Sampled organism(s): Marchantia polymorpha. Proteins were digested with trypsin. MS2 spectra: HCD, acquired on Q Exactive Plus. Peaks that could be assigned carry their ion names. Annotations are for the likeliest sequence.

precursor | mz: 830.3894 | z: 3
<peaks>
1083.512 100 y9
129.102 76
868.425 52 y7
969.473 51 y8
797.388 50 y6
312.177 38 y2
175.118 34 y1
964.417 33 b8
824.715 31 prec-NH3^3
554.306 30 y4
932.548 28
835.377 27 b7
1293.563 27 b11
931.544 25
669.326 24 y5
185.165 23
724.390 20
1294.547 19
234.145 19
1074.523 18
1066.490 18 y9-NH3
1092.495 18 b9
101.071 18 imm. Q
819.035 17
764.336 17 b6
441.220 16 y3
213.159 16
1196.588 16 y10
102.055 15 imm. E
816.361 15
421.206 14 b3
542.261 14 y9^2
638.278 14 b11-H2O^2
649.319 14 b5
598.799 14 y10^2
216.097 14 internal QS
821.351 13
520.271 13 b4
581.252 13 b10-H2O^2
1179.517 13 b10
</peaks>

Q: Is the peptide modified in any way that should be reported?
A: No modification to report.

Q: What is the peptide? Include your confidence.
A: KYEVEDAEQSNINTAQDLEHR (near certain, 99%)